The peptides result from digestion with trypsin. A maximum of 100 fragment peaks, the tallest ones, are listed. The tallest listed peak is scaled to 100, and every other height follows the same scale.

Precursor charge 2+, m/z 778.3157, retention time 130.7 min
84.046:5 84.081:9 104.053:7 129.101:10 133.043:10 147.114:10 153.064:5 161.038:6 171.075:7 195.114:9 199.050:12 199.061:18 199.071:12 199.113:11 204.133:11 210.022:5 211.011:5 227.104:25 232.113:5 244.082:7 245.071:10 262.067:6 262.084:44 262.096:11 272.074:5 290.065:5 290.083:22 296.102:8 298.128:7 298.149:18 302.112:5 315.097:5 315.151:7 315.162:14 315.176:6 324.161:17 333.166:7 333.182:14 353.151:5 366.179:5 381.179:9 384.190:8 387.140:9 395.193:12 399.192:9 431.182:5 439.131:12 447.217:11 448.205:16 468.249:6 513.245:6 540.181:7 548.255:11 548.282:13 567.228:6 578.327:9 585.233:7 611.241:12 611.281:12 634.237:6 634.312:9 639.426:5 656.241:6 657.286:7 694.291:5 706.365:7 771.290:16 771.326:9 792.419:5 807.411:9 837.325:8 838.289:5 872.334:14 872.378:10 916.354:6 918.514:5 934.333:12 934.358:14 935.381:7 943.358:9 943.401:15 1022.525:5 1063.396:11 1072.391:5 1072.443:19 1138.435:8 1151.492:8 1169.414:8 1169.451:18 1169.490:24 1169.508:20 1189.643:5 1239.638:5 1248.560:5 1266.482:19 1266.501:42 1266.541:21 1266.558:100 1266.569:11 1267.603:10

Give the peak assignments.
147.114 (y1 +K); 204.133 (y2 +G); 333.182 (y3 +E); 448.205 (y4 +D); 611.281 (y5 +Y); 771.290 (y6 +C(+57.02)); 872.334 (y7 +T); 943.401 (y8 +A); 1072.443 (y9 +E); 1169.490 (y10 +P); 585.233 (y10++); 1266.541 (y11 +P); 290.083 (b2 +C(+57.02)E); 387.140 (b3 +P); 129.101 (y1-H2O); 315.162 (y3-H2O); 431.182 (y4-NH3); 1151.492 (y10-H2O); 1248.560 (y11-H2O); 272.074 (b2-H2O); 133.043 (a1); 262.084 (a2); 324.161 (int. EPP); 395.193 (int. PPEA); 399.192 (int. PEAT); 439.131 (int. C(+57.02)YD); 540.181 (int. TC(+57.02)YD); 84.046 (imm. E-H2O); 84.081 (imm. K-NH3)

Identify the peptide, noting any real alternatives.
C(+57.02)EPPEATC(+57.02)YDEGK
Estimated confidence: very likely

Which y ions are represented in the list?
y1, y2, y3, y4, y5, y6, y7, y8, y9, y10 and y11.

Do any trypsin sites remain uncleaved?
Zero missed sites.

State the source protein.
Fibronectin (fn1, Q91740), residues 2383 to 2395; the same sequence is also encoded elsewhere (other genes: 2).